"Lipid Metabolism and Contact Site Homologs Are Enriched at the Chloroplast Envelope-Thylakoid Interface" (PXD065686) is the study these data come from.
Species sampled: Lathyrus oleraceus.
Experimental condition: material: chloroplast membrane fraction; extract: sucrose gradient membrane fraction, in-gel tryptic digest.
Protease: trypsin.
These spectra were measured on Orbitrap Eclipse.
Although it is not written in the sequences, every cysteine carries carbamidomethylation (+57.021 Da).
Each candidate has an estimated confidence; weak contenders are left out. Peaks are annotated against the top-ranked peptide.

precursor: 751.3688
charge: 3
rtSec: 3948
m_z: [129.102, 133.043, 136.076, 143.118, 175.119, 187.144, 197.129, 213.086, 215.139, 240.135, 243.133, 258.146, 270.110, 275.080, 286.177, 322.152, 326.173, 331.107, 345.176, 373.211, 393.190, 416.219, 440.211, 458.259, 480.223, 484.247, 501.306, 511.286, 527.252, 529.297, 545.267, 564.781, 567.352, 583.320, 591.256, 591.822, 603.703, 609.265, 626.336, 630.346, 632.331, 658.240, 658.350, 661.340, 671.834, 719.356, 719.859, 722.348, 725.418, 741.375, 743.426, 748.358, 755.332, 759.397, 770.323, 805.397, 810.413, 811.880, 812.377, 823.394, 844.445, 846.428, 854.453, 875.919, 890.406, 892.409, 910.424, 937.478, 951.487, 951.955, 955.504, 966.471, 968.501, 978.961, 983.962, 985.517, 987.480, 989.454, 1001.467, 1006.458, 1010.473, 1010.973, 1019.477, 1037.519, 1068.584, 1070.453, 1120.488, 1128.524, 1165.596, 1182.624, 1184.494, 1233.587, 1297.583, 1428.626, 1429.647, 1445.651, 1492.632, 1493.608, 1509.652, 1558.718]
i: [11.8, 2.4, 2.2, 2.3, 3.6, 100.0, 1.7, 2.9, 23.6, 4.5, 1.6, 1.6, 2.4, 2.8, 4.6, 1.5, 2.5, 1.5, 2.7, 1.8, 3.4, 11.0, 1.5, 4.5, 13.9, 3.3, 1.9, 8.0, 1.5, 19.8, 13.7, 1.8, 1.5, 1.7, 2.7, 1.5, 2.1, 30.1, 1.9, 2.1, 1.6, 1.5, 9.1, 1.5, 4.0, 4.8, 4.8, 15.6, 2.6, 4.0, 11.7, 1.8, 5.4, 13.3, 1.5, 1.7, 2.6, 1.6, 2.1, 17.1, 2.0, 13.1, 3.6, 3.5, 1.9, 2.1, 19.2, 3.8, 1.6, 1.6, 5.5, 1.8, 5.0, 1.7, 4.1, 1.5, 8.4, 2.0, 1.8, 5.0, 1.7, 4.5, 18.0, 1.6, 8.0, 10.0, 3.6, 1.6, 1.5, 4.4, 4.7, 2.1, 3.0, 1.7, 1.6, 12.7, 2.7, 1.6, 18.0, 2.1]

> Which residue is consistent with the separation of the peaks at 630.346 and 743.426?
Measured gap 113.080 versus residue mass 113.084: a match to leucine or isoleucine (L/I).

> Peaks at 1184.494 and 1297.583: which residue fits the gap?
A residue mass of 113.084, that of leucine or isoleucine (L/I), matches the observed gap of 113.089.

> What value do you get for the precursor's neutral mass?
2251.085 Da, which is the difference m/z − 1.00728 multiplied by 3.

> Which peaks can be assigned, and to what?
187.144: a2, 609.265: y5, 215.139: b2, 910.424: y8, 1019.477: y18^2, 1509.652: y13, 823.394: y7, 722.348: y6, 480.223: y4, 545.267: y5-CH4SO, 759.397: y7-CH4SO, 846.428: y8-CH4SO, 743.426: b7, 1070.453: y9, 658.350: y6-CH4SO, 987.480: y18-CH4SO^2, 1068.584: b10, 955.504: b9, 755.332: y13^2, 1006.458: y9-CH4SO, 1184.494: y10, 286.177: b3, 1010.973: y18-NH3^2, 240.135: internal EK-H2O, 458.259: internal SEKL, 1182.624: b11, 983.962: y17^2, 671.834: b12^2, 175.119: y1, 875.919: y15^2, 393.190: y3, 484.247: b5-H2O, 1297.583: y11, 213.086: internal PD, 275.080: internal NC, 1492.632: y13-NH3, 591.256: y5-H2O, 345.176: internal SEK, 725.418: b7-H2O, 133.043: imm(C(cam)), 630.346: b6, 812.377: y14^2+i, 1233.587: y11-CH4SO, 892.409: y8-H2O, 373.211: b4, 197.129: b2-H2O, 1010.473: y18-H2O^2, 805.397: y7-H2O, 243.133: internal IE, 258.146: internal EK, 951.955: y17-CH4SO^2, 811.880: y14^2, 591.822: b11^2, 322.152: y2, 440.211: internal PDLN, 1165.596: b11-NH3

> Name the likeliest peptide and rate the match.
TIASEKLPDLNCSTIESAM[Oxidation]R [secure]

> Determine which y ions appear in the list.
y1, y2, y3, y4, y5, y6, y7, y8, y9, y10, y11, y13, y14, y15, y17 and y18.

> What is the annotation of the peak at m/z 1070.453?
That's y9 at m/z 1070.453, in other words the last 9 residues (CSTIESAMR), charge 1+.

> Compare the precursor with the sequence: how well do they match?
Calc. m/z 751.3681, error +0.9 ppm.